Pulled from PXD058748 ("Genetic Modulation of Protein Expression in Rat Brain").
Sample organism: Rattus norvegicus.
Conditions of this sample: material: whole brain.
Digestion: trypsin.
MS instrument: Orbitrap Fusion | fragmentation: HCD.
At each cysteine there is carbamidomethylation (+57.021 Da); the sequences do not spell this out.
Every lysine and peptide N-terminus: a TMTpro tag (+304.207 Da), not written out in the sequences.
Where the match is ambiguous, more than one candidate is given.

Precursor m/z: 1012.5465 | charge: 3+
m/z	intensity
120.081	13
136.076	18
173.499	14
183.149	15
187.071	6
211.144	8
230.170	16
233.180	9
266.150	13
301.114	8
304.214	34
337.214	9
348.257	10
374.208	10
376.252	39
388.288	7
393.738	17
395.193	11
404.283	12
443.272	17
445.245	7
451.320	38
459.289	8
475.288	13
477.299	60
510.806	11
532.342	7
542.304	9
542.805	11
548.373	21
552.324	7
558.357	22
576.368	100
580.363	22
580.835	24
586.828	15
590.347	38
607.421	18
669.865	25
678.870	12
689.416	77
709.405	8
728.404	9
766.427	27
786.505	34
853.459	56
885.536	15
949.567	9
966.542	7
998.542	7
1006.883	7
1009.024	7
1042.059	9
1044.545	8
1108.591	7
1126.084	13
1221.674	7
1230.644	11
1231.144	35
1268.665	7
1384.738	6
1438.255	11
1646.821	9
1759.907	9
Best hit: ATVPIYATGVLTCYIQEEDRK
Estimated confidence: confident, 99%
Mods: only the fixed ones; Elemental formula: C123[13C]14H221N29[15N]4O41S; Theoretical neutral mass: 3034.6295 Da; Precursor error: -3.9 ppm; Matched intensity: 41%; Backbone bonds with an ion: 10 of 20; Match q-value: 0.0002; From protein: RAB11-binding protein RELCH (Relch, A0A8I5ZRA1); Protein's organism: Rattus norvegicus; Neutral mass: 3034.618 Da
Assignments: y1 at 451.320, y2 at 607.421, y2^2+ at 304.214, y6 at 1108.591, y7 at 1221.674, y8 at 1384.738, y18^2+ at 1230.644, b1 at 376.252, b2 at 477.299, b3 at 576.368, b5 at 786.505, b6 at 949.567, b2-H2O at 459.289, b3-H2O at 558.357, a1 at 348.257, a3 at 548.373, precursor-NH3^3+ at 1006.883, int(PIY) at 374.208, int(PIYA) at 445.245, Y immonium at 136.076